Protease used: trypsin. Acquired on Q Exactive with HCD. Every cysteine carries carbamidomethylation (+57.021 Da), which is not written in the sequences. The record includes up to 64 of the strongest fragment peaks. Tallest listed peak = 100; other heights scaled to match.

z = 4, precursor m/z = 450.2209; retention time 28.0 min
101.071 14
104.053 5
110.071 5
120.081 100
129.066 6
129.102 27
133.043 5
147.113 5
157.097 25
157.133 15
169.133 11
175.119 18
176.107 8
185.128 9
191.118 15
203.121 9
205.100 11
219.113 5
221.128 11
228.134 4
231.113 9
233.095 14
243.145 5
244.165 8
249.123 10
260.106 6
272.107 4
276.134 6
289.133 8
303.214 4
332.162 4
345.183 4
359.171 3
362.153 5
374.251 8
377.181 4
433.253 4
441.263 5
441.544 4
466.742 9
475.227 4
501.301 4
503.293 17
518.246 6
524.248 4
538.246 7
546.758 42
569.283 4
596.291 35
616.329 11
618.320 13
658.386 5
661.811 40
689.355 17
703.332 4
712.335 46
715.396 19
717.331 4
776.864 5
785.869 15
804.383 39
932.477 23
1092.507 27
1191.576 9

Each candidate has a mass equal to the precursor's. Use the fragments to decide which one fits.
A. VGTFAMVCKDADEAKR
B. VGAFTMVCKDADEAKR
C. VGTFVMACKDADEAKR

VGAFTMVCKDADEAKR, option B. Matched fragment ions of the b and y series: 17 for A, 22 for B and 13 for C.

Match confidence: firm, 99%
Peaks accounted for:
101.071 → int(GA-CO)
104.053 → imm M
120.081 → imm F
129.066 → int(GA)
129.102 → a2
133.043 → imm C(cam)
157.097 → b2
175.119 → y1
191.118 → int(AF-CO)
205.100 → int(TM-CO)
219.113 → int(AF)
221.128 → int(FT-CO)
228.134 → b3
231.113 → int(FT-H2O)
233.095 → int(TM)
243.145 → y4-H2O++
249.123 → int(FT)
260.106 → int(VC)
276.134 → int(GAF)
289.133 → int(CK)
303.214 → y2
332.162 → int(TMV)
345.183 → y6++
374.251 → y3
377.181 → int(GAFT)
441.544 → y11+++
466.742 → y8++
475.227 → y12+++
503.293 → y4
524.248 → y13+++
538.246 → y9-NH3++
546.758 → y9++
596.291 → y10++
618.320 → y5
661.811 → y11++
689.355 → y6
703.332 → y12-H2O++
712.335 → y12++
776.864 → y13-H2O++
785.869 → y13++
804.383 → y7
932.477 → y8
1092.507 → y9
1191.576 → y10